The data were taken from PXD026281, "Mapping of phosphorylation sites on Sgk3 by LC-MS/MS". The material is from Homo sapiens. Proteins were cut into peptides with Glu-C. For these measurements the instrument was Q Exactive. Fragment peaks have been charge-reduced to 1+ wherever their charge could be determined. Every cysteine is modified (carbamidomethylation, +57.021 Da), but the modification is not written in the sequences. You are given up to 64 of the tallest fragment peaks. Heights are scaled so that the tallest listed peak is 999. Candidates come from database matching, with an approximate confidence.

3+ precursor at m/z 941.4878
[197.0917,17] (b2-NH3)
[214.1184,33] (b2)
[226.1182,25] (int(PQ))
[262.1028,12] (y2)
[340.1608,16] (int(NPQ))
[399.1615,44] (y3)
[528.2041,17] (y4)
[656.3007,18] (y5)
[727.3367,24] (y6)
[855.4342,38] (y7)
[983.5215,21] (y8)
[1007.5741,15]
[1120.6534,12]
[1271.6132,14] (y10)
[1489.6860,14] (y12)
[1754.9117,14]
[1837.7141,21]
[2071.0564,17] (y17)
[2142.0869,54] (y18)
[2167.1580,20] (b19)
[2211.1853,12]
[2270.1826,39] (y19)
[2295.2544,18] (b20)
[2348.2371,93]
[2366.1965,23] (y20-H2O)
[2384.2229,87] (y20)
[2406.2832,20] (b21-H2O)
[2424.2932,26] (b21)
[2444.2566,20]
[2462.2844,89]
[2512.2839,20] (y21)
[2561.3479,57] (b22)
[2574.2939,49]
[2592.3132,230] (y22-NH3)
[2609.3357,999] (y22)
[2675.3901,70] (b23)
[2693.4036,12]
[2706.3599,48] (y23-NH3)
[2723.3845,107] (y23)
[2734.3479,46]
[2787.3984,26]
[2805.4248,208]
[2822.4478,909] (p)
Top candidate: VNPQNKAARLQISMCQKKAKEHNE - 99%
Modifications: only the fixed ones | Molecular formula: C117H200N40O37S2 | Calculated monoisotopic mass: 2821.4439 Da | Precursor error: -0.8 ppm | Cleavages seen: 17 of 23 | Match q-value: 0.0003 | Order not fixed by the main ion series: A8-I12, S13-M14, C15-Q16